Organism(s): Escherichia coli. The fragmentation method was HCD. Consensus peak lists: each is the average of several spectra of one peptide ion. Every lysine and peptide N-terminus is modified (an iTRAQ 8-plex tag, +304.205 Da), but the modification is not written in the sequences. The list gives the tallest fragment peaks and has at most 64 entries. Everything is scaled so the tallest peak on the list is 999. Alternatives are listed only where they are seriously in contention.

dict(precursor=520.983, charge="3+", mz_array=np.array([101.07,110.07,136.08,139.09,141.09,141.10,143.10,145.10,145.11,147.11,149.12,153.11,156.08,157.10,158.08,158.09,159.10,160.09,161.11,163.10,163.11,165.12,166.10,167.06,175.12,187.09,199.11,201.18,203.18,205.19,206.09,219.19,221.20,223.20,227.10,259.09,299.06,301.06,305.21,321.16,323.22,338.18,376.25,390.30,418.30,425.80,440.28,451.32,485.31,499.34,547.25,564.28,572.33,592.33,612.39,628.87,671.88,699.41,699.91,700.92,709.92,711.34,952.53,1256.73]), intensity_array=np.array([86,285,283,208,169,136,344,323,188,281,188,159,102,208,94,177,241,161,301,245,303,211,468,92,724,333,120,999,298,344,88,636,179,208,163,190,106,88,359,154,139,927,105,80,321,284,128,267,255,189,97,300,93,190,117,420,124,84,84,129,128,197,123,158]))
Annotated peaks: y1+ (175.12), y2+ (338.18), y4+ (564.28), y6++ (572.33), b1+ (418.30), b2++ (425.80), b3++ (499.34), b5++ (612.39), y1-NH3+ (158.09), y2-NH3+ (321.16), y4-NH3+ (547.25), a1+ (390.30), imm. Y (136.08), whole tag (305.21)
Rank 1: LKFPEYR - 99%
Mods: only the fixed ones; Calculated monoisotopic mass: 1559.9285 Da; Bonds covered: 5 of 6; Source protein: Formate dehydrogenase-O major subunit (fdoG, P32176); Location: 108-114; Organism: Escherichia coli; Order taken from the database: P4-E5